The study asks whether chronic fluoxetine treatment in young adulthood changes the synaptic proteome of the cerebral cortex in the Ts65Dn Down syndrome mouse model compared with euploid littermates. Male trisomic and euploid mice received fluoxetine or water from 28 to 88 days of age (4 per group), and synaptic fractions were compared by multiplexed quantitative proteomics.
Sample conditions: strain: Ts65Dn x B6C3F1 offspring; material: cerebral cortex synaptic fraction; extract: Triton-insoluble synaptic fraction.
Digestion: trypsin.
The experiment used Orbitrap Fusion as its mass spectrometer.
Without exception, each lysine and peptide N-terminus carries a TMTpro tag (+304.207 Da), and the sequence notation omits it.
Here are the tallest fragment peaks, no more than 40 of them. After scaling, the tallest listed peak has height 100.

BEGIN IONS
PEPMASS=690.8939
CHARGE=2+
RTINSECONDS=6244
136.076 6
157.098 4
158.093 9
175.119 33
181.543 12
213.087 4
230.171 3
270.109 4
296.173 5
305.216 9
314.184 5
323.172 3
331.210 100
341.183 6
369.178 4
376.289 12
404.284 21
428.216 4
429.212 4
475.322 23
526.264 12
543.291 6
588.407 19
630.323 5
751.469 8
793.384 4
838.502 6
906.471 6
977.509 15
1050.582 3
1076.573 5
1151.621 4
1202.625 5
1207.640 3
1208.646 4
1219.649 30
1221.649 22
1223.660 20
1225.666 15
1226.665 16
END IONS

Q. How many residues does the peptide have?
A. Residue count: 10.

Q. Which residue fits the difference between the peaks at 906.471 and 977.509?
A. The residue mass of alanine (A) is 71.037, which matches the gap of 71.038.

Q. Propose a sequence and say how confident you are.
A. VAIYSPDGVR
Chance of being right: 0.99

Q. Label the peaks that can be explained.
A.
175.119	y1
331.210	y3
543.291	y5
630.323	y6
793.384	y7
906.471	y8
977.509	y9
404.284	b1
475.322	b2
588.407	b3
751.469	b4
838.502	b5
1050.582	b7
158.093	y1-NH3
314.184	y3-NH3
429.212	y4-NH3
526.264	y5-NH3
376.289	a1
157.098	internal GV
213.087	internal PD
270.109	internal PDG
369.178	internal PDGV
136.076	imm. Y
305.216	whole tag

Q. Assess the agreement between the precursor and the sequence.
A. Theoretical m/z 690.8940; mass error -0.1 ppm.